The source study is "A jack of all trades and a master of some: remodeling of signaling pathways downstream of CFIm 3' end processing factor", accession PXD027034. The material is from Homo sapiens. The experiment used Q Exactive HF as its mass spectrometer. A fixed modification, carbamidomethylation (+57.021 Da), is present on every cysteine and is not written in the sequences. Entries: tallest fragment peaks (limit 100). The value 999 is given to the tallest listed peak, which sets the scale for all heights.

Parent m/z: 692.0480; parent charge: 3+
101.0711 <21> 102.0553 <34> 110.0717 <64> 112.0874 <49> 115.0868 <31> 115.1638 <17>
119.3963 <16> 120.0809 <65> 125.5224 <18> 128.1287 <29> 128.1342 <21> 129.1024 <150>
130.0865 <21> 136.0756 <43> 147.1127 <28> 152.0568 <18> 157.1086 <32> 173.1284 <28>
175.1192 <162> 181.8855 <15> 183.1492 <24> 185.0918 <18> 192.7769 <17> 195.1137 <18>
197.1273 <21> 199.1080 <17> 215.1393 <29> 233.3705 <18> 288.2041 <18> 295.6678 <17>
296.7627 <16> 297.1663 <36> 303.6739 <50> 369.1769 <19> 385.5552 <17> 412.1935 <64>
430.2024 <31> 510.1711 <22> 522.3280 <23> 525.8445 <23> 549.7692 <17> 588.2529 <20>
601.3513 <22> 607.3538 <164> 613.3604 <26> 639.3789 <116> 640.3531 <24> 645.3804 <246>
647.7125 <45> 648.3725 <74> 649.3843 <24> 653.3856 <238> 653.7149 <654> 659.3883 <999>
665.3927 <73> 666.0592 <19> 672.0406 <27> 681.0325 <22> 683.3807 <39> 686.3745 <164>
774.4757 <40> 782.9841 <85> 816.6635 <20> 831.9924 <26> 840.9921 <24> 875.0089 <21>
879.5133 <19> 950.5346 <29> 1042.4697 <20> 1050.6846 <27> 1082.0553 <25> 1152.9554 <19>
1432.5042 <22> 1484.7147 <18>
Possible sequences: no reliable match